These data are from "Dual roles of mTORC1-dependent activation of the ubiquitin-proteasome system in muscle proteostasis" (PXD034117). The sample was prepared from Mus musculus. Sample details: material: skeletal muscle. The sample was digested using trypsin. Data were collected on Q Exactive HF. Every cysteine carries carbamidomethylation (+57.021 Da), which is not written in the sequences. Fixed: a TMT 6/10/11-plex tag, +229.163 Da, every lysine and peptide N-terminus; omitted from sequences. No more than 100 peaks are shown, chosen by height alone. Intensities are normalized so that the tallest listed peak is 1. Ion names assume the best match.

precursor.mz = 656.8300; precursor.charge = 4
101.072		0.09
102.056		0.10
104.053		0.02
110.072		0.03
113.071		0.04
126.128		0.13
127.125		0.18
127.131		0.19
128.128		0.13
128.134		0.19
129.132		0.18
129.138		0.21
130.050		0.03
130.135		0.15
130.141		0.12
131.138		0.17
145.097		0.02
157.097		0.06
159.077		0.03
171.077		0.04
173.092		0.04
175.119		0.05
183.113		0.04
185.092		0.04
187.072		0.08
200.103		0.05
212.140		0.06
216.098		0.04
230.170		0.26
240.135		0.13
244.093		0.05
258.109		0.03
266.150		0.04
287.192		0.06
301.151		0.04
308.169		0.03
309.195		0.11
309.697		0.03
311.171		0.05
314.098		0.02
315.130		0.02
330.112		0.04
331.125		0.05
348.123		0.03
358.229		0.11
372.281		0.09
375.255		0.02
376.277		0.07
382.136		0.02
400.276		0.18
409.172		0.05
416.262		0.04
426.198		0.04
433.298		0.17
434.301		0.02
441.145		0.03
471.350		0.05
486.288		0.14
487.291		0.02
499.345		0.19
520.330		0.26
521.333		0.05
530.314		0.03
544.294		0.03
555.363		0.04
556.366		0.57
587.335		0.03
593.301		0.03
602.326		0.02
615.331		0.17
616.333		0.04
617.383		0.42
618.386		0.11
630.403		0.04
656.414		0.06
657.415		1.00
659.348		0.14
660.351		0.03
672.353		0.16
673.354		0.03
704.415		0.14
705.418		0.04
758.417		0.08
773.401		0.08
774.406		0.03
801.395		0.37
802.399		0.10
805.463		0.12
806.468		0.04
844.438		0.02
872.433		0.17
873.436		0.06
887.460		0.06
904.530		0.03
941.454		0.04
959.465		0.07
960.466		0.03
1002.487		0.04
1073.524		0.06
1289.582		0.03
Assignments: 376.277 y1, 433.298 y2, 520.330 y3, 617.383 y4, 309.195 y4^2+, 704.415 y5, 805.463 y6, 904.530 y7, 358.229 b1, 486.288 b2, 615.331 b3, 672.353 b4, 801.395 b5, 872.433 b6, 959.465 b7, 1289.582 b10, 941.454 b7-18, 587.335 a3, 773.401 a5, 844.438 a6, 145.097 internal-TA-28, 157.097 internal-SP-28, 159.077 internal-AS, 173.092 internal-TA, 185.092 internal-SP, 187.072 internal-EG, 200.103 internal-AQ, 216.098 internal-SQ, 244.093 internal-QD, 258.109 internal-QE, 301.151 internal-TAQ, 315.130 internal-QEG, 330.112 internal-DMT-18, 331.125 internal-SQD, 348.123 internal-DMT, 101.072 imm(Q), 102.056 imm(E), 104.053 imm(M), 230.170 intact tag, 126.128 tag reporter, 127.125 tag reporter, 127.131 tag reporter, 128.128 tag reporter, 128.134 tag reporter, 129.132 tag reporter, 129.138 tag reporter, 130.135 tag reporter, 130.141 tag reporter, 131.138 tag reporter, 309.697 y4^2+ isotope, 434.301 y2 isotope, 487.291 b2 isotope, 521.333 y3 isotope, 616.333 b3 isotope, 618.386 y4 isotope, 673.354 b4 isotope, 705.418 y5 isotope, 774.406 a5 isotope, 802.399 b5 isotope, 806.468 y6 isotope, 873.436 b6 isotope, 960.466 b7 isotope
Ranked matches:
  QQEGEASSQDMTAQVTSPSGK (confidence 99%)
Formula: C101[13C]8H180N28[15N]2O42S; Theoretical neutral mass: 2623.2801 Da; Error: +4.1 ppm; Cleavages seen: 15 of 20; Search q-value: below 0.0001; Species: Mus musculus